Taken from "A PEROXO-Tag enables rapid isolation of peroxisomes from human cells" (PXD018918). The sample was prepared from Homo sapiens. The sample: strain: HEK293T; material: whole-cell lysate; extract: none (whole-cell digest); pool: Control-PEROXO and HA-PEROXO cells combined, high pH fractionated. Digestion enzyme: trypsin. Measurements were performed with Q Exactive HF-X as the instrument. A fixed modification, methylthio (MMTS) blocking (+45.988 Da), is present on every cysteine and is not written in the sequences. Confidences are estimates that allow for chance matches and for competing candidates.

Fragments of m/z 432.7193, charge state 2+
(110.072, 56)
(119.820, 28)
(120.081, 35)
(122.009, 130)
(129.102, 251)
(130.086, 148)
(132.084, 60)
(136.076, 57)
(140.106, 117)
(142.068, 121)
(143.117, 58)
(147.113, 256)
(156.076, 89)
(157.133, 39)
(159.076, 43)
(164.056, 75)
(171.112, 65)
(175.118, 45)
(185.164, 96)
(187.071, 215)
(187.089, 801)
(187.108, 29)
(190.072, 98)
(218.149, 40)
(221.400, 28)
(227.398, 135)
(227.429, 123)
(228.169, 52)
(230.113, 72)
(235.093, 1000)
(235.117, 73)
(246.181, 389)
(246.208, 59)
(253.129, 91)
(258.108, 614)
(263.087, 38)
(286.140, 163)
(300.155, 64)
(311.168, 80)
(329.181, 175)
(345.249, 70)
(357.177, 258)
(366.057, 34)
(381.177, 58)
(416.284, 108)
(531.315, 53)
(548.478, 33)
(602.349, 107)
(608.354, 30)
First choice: CLADAVVK [confident, 99%]
Theoretical neutral mass: 863.4245 Da; Cleavages seen: 6 of 7; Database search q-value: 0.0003
Peaks accounted for:
mz,ion
235.09,a2
258.11,internal ADA
246.18,y2
357.18,internal ADAV
147.11,y1
129.10,y1-H2O
286.14,internal DAV
130.09,y1-NH3
122.01,a1
416.28,y4
602.35,y6
345.25,y3
300.16,internal LAD
531.32,y5
228.17,y2-H2O
263.09,b2